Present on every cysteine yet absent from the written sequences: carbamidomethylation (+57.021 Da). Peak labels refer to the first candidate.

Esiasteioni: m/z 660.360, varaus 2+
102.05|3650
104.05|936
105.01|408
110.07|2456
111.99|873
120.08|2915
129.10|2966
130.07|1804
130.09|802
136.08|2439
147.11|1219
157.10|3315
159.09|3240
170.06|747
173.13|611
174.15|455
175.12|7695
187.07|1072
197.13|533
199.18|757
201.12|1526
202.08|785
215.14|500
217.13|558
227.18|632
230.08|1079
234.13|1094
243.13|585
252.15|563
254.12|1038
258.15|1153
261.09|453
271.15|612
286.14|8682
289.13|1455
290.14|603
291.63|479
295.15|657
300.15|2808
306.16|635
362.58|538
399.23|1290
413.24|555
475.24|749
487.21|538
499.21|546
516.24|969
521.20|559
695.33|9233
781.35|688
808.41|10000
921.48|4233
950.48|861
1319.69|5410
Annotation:
175.12 y1 +R
475.24 y3 +YH
695.33 y5 +GY
808.41 y6 +I
921.48 y7 +I
157.10 b2 +VG
286.14 b3 +E
399.23 b4 +I
295.15 y2-17
129.10 a2
258.15 a3
187.07 GE internal
199.18 II-28 internal
215.14 EI-28 internal
227.18 II internal
243.13 EI internal
300.15 GEI internal
102.05 immonium E
110.07 immonium H
136.08 immonium Y
Top hit: VGEIIIGYYHR 99%
Modified residues: none | Calculated monoisotopic mass: 1318.7034 Da | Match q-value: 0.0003

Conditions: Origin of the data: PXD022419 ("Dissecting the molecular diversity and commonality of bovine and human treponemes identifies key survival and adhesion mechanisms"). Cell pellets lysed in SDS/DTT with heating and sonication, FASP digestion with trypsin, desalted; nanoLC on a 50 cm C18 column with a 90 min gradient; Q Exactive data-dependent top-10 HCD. Enzymatic digestion was performed using trypsin. Tandem mass spectra were obtained on Q Exactive.